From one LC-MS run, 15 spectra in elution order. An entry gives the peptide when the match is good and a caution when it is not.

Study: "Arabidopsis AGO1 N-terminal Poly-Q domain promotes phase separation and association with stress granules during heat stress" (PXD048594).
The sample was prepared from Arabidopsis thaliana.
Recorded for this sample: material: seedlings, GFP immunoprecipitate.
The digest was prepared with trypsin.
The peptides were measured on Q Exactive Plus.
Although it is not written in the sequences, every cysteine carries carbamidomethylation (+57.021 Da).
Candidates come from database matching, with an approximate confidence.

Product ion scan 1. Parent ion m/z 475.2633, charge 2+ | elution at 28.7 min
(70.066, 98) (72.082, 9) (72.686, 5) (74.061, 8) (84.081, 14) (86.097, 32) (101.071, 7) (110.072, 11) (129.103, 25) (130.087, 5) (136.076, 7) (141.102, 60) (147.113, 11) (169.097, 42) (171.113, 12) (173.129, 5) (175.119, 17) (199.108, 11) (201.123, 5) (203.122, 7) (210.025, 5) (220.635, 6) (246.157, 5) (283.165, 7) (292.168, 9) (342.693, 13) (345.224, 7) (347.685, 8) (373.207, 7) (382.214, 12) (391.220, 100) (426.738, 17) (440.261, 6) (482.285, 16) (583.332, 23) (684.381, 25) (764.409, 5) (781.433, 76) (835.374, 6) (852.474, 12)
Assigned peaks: 391.22 y7 2+, 70.07 imm P, 781.43 y7, 141.10 a2, 169.10 b2, 684.38 y6, 583.33 y5, 426.74 y8 2+, 175.12 y1, 482.29 y4, 342.69 y6 2+, 382.21 y7-H2O 2+, 171.11 internal-VA, 852.47 y8, 110.07 imm H, 199.11 internal-PT, 292.17 y5 2+, 72.08 imm V, 74.06 imm T, 345.22 y3, 283.17 y5-H2O 2+, 246.16 y2, 764.41 y7-NH3
Sequence: PAPTTHVAR [0.99]
Calculated mass: 948.5141 Da
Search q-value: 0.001

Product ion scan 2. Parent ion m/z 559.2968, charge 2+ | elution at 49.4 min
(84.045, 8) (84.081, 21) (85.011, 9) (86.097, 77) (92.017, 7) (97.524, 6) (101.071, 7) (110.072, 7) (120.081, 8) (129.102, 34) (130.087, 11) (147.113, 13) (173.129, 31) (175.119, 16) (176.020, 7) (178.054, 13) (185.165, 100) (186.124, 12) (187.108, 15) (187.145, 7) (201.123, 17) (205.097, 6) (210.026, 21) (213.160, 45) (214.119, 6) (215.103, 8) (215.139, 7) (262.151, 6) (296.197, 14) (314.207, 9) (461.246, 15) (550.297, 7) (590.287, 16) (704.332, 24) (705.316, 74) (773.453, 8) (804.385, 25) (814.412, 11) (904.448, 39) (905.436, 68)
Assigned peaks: 185.17 a2, 86.10 imm L/I, 705.32 y6, 905.44 y8, 213.16 b2, 173.13 internal-TV-CO, 804.39 y7, 201.12 internal-TV, 175.12 y1, 590.29 y5, 187.11 internal-VN[+0.9840]-CO, 461.25 y4, 296.20 b3-H2O, 314.21 b3, 215.10 internal-VN[+0.9840], 84.05 imm E-H2O, 101.07 imm Q, 187.15 internal-IT-CO, 215.14 internal-IT, 550.30 parent-H2O 2+, 262.15 y2
Sequence: VITVN[+0.9840]EAQSR [0.99]
Calculated mass: 1116.5775 Da
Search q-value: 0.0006

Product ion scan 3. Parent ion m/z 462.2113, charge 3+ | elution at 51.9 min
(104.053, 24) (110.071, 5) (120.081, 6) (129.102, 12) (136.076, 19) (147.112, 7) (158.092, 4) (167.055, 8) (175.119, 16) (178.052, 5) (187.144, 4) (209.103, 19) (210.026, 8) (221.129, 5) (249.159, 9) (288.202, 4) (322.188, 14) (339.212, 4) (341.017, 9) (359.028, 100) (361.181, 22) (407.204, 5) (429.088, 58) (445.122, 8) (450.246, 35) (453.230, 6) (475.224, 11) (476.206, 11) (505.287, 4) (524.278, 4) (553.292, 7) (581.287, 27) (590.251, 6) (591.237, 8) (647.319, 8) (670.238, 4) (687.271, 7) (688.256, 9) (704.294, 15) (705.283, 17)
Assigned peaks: 450.25 b4, 581.29 b5, 104.05 imm M, 361.18 y3, 209.10 b2, 705.28 y6, 175.12 y1, 322.19 b3, 476.21 y4, 688.26 y6-NH3, 591.24 y5, 687.27 y6-H2O, 553.29 a5, 110.07 imm H, 158.09 y1-NH3
Sequence: AHIQMVNDN[+0.9840]GER [0.90]; AHIQMVN[+0.9840]DNGER [0.05]
These differ only in where the modification sits.
Calculated mass: 1383.6201 Da
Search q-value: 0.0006

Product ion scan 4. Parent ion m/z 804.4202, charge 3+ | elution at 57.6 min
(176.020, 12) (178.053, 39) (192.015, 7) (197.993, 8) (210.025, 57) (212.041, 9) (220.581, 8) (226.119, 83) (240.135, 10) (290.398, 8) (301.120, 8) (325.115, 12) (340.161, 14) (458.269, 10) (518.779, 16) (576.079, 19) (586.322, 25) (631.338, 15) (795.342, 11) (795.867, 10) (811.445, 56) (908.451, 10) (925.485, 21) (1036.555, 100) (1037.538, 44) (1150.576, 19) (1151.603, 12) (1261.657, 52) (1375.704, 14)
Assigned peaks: 1036.56 y9, 226.12 internal-QP, 811.45 y7, 1261.66 y11, 586.32 b5, 925.49 b8, 1150.58 b10, 518.78 y9 2+, 631.34 y11 2+, 340.16 internal-QPN, 1375.70 b12, 458.27 b4, 908.45 b8-NH3
Sequence: LSEKQPNQPQPQPQPQQVRPS [0.90]
Calculated mass: 2410.2353 Da
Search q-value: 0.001

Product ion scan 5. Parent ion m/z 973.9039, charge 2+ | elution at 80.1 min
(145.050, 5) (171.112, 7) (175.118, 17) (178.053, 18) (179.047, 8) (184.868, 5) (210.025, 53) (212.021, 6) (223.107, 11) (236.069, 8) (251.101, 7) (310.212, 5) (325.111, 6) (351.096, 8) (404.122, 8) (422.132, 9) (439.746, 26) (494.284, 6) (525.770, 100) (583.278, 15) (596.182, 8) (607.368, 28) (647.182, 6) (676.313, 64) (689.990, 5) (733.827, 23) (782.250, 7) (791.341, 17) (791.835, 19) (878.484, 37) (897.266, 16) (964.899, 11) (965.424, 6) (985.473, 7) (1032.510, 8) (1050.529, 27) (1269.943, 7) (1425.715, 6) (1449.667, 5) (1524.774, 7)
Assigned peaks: 525.77 y9 2+, 676.31 y12 2+, 878.48 y7, 607.37 y4, 1050.53 y9, 733.83 y13 2+, 791.34 y14 2+, 175.12 y1, 897.27 b8, 583.28 y10 2+, 223.11 a2, 964.90 parent-H2O 2+, 1032.51 y9-H2O, 596.18 b5, 782.25 b7, 251.10 b2, 494.28 y3
Sequence: SYDDDGEN[+0.9840]GDGVDLYRR [0.99]
Calculated mass: 1945.7926 Da
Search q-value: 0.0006

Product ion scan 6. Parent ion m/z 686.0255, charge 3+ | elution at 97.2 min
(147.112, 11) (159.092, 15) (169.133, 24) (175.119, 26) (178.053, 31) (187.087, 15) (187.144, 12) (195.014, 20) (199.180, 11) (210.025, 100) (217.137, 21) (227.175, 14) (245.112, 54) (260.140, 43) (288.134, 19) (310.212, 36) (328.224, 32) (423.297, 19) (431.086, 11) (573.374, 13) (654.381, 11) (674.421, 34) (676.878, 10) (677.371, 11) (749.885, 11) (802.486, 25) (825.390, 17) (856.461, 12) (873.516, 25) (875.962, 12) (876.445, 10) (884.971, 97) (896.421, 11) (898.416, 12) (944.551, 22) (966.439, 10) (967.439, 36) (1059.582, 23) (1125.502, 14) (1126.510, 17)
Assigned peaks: 884.97 y17 2+, 260.14 a2, 310.21 internal-TLL-H2O, 674.42 y6, 328.22 internal-TLL, 175.12 y1, 802.49 y7, 873.52 y8, 1059.58 y10, 944.55 y9, 288.13 b2, 159.09 imm W, 227.18 internal-LL, 573.37 y5, 898.42 b8, 856.46 y16 2+, 875.96 y17-H2O 2+, 199.18 internal-LL-CO
Sequence: TWGGRPENVN[+0.9840]AAQTTLLAR [0.99]
Calculated mass: 2055.0498 Da
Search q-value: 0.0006

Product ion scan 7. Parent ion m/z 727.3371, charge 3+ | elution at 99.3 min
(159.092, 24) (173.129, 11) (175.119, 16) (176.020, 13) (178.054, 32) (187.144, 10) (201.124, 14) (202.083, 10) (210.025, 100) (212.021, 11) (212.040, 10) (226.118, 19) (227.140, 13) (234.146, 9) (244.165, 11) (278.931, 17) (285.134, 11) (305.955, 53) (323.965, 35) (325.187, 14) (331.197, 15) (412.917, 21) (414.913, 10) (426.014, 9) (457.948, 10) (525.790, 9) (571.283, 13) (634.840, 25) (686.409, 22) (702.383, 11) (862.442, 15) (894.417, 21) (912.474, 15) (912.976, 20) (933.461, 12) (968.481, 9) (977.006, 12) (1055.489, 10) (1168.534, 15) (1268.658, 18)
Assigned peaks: 159.09 imm W, 894.42 y9, 1168.53 b10-H2O, 571.28 b5, 1055.49 b9, 234.15 y2
Sequence: RLGEDPNSWMVGGSTDDKSK at M+1 [0.50]; RLGEDPN[+0.9840]SWMVGGSTDDKSK [0.10]; none of these [0.40]
The 1 Da shift has two readings: isotope or deamidation.

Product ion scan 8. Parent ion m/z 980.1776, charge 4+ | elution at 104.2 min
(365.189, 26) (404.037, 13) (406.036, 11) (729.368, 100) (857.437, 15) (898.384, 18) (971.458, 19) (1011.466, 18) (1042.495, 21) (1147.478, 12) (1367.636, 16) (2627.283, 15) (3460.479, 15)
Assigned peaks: 729.37 y6, 365.19 y6 2+, 1042.50 y9, 857.44 y7
Sequence: ANN[+0.9840]GQNPSWSNTSDNQQQQSWSNQTAGQQPPSWSR at M+1 [0.25]; ANNGQN[+0.9840]PSWSNTSDNQQQQSWSNQTAGQQPPSWSR at M+1 [0.05]; ANNGQNPSWSNTSDNQQQQSWSN[+0.9840]QTAGQQPPSWSR at M+1 [0.05]; AN[+0.9840]NGQNPSWSNTSDNQQQQSWSNQTAGQQPPSWSR at M+1 [0.05]; none of these [0.60]

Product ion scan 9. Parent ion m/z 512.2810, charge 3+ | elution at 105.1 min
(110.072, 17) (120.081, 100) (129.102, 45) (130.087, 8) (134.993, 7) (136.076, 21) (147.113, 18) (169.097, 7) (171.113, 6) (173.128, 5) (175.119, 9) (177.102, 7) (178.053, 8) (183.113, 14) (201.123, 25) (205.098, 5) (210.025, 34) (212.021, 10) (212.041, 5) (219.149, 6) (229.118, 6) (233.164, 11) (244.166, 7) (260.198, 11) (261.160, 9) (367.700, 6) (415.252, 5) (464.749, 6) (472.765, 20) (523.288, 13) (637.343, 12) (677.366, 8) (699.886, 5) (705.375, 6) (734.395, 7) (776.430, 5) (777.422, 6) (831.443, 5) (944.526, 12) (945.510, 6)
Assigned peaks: 120.08 imm F, 129.10 y1-H2O, 201.12 a2, 472.77 y8 2+, 147.11 y1, 523.29 y9 2+, 944.53 y8, 233.16 internal-FL-CO, 261.16 internal-FL, 677.37 y5, 130.09 y1-NH3, 169.10 internal-PA, 171.11 internal-AV, 229.12 b2, 776.43 y6
Sequence: EVFLTPAVLKECK at M+1 [0.90]
Calculated mass: 1532.8273 Da
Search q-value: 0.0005

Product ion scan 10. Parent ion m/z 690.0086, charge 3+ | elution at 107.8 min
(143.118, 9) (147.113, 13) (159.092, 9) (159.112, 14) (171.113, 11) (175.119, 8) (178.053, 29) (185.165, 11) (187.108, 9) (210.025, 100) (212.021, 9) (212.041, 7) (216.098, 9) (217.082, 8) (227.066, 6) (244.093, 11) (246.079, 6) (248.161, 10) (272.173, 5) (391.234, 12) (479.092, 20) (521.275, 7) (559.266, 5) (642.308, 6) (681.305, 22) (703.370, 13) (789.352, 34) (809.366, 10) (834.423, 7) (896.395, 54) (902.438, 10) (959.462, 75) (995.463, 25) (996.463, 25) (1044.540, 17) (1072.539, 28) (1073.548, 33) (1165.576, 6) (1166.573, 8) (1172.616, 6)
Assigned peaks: 959.46 b8, 896.40 y7, 789.35 b6, 1073.55 b9 isotope, 1072.54 b9, 996.46 y8 isotope, 995.46 y8, 681.31 y5, 159.11 internal-VS-CO, 147.11 y1, 171.11 internal-LG, 248.16 y2, 809.37 y6, 902.44 b7, 143.12 internal-LG-CO, 187.11 internal-VS, 216.10 internal-SQ, 1166.57 y10 isotope, 521.28 y4, 642.31 b5-H2O, 1165.58 y10, 559.27 b4
Sequence: RICETELGIVSQCCLTK at M+1 [0.99]
Calculated mass: 2065.9959 Da
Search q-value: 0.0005

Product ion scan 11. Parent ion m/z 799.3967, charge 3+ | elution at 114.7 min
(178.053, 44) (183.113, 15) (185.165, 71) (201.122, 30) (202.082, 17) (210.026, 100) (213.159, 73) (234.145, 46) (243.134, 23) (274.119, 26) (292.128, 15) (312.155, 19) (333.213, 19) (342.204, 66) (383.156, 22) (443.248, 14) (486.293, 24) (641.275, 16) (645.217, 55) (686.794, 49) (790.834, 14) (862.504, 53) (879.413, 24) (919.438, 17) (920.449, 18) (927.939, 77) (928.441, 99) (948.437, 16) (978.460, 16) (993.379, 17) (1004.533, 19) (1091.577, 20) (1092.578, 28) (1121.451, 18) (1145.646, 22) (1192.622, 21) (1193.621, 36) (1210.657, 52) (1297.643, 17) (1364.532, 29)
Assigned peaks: 928.44 y17 2+ isotope, 927.94 y17 2+, 213.16 b2, 185.17 a2, 342.20 b3, 645.22 internal-PN[+0.9840]GEMD, 862.50 y8, 1210.66 y11, 1193.62 y11-NH3, 879.41 y16 2+, 333.21 y3, 978.46 y18 2+, 443.25 internal-LEVT
Sequence: VLEVTPN[+0.9840]GEMDPNHPLYGVSVK [0.80]; none of these [0.20]

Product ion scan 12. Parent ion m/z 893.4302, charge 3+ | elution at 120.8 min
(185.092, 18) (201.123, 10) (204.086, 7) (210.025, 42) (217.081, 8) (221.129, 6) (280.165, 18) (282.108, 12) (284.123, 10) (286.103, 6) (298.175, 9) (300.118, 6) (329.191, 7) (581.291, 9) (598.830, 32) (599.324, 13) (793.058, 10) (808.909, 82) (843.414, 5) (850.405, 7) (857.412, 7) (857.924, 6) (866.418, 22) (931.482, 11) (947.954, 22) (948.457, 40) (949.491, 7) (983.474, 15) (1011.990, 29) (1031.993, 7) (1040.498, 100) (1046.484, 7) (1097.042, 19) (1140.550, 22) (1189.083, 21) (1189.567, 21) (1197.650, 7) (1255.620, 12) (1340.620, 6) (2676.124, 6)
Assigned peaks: 1040.50 y19 2+, 808.91 y14 2+, 948.46 y16 2+ isotope, 598.83 y10 2+, 1011.99 y18 2+, 866.42 y15 2+, 947.95 y16 2+, 1140.55 y21 2+, 1189.08 y22 2+, 1097.04 y20 2+, 280.17 internal-PSL-H2O, 185.09 internal-PS, 983.47 y17 2+, 282.11 internal-SDP-H2O, 793.06 y22 3+, 284.12 b3-H2O, 201.12 internal-SL, 581.29 b6-H2O, 298.18 internal-PSL, 857.41 y15-H2O 2+, 1031.99 y19-NH3 2+, 329.19 y3, 300.12 internal-SDP, 857.92 y15-NH3 2+
Sequence: VSDPSLGGAYN[+0.9840]GTFDILNEQNRGPR [0.85]; none of these [0.15]
Calculated mass: 2677.2732 Da

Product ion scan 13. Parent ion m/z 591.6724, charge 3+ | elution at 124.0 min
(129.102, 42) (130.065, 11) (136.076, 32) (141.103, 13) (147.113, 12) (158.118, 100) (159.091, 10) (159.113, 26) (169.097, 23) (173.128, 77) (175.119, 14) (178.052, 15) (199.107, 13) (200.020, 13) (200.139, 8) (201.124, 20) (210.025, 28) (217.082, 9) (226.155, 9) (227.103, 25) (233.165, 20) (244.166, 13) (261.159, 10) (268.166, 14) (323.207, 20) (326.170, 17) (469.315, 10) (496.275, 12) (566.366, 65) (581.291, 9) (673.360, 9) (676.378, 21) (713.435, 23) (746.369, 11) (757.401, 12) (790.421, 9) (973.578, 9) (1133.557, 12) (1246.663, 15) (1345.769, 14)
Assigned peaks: 136.08 imm Y, 676.38 y6, 175.12 y1, 1133.56 y11, 790.42 b16-H2O 2+
Sequence: KRGVVVDVGGEPGYAIR at M+1 [0.60]; none of these [0.40]

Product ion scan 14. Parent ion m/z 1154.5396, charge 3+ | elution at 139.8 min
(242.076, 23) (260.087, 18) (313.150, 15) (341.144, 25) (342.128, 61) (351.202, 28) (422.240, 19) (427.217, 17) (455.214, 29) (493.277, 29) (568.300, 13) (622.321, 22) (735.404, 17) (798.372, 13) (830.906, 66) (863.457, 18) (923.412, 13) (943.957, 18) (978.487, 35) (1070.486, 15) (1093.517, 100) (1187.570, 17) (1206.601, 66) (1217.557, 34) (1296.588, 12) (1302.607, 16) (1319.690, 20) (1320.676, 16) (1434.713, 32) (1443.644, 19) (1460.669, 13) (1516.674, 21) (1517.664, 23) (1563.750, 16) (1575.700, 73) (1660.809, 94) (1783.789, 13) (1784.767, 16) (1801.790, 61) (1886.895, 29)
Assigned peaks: 1093.52 y10, 1660.81 y15, 1575.70 b15, 1206.60 y11, 830.91 y15 2+, 1801.79 b17, 342.13 b4-NH3, 978.49 y9, 1434.71 y13, 1886.90 y17, 455.21 internal-PEDL, 493.28 y5, 351.20 y3, 341.14 b4-H2O, 242.08 b3-H2O, 622.32 y6, 1319.69 y12, 422.24 y4, 1443.64 b14-NH3, 260.09 b3, 863.46 y8, 943.96 y17 2+, 1187.57 b11, 735.40 y7, 1563.75 y14, 1784.77 b17-NH3, 1302.61 b12, 1070.49 b10-H2O, 1460.67 b14, 1783.79 b17-H2O, 568.30 internal-PEDLI
Sequence: N[+0.9840]GSVFFSGYKVDASDPEPEDLIDDQLEAAGFK [0.90]
Calculated mass: 3460.5834 Da
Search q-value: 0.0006

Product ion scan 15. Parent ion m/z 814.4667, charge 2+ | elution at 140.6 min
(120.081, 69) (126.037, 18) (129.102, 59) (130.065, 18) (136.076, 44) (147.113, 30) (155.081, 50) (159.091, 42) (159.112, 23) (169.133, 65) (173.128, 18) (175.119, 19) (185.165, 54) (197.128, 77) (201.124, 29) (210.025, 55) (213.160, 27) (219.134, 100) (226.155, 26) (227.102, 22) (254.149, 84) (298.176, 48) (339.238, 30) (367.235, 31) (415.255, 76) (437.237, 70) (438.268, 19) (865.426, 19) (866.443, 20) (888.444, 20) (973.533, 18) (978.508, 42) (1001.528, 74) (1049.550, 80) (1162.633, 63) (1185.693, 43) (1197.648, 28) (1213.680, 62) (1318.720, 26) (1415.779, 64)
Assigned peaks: 219.13 y2, 254.15 internal-PGV, 1049.55 y10, 415.26 y4, 1415.78 y14, 1162.63 y11, 1213.68 b12, 185.17 a2, 298.18 internal-PVT, 978.51 y9, 367.24 b4, 339.24 a4, 201.12 y2-H2O, 213.16 b2, 1318.72 y13, 438.27 internal-PGVIA, 865.43 y8
Sequence: VLPGVIALDEAIPVTV, carrying a sodium ion in place of a proton (+21.982 Da) at an undetermined site [0.90]